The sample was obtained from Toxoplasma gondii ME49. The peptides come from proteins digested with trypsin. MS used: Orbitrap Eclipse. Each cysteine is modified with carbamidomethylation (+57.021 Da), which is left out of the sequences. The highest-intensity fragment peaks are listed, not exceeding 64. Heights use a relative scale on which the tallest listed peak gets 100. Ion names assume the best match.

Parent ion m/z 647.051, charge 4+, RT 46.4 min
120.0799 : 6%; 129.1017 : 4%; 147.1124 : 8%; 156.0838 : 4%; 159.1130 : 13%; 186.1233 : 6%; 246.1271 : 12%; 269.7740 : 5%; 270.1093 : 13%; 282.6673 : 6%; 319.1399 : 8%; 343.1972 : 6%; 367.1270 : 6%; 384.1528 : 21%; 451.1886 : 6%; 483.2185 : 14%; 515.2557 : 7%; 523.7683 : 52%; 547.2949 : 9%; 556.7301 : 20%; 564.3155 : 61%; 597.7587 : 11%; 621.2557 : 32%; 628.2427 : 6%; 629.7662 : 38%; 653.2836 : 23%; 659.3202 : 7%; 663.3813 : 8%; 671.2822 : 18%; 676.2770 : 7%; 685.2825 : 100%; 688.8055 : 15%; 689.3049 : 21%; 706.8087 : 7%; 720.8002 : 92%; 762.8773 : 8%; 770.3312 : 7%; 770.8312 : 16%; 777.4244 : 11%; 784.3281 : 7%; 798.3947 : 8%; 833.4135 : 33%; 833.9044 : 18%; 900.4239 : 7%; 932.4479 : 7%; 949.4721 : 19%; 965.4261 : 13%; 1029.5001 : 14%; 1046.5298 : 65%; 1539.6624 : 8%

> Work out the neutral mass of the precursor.
2584.175 Da, the result of (m/z minus 1.00728) times 4.

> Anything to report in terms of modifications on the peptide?
Reportable modification: yes; oxidation on M4 and oxidation on M9.

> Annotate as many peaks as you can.
147.1124 = y1 +K, 564.3155 = y5, 663.3813 = y6 +V, 777.4244 = y7 +N, 949.4721 = y9 +GD, 1046.5298 = y10 +P, 523.7683 = y10++, 965.4261 = b8, 483.2185 = b8++, 556.7301 = b9++ +M(ox), 621.2557 = b10++ +E, 685.2825 = b11++ +Q, 720.8002 = b12++ +A, 1539.6624 = b13 +V, 770.3312 = b13++, 129.1017 = y1-H2O, 343.1972 = y3-NH3, 547.2949 = y5-NH3, 932.4479 = y9-NH3, 1029.5001 = y10-NH3, 515.2557 = y10-NH3++, 676.2770 = b11-H2O++, 159.1130 = a2, 270.1093 = internal PGD, 319.1399 = internal GFN, 384.1528 = internal PGDN, 120.0799 = imm(F)

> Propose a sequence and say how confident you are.
SVEM(ox)HHEVM(ox)EQAVPGDNVGFNVK (prob. 0.99)

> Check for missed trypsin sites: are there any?
None.

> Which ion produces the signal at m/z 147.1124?
Ion: y1. m/z: 147.1124. Corresponds to the last residue (K), charge 1+.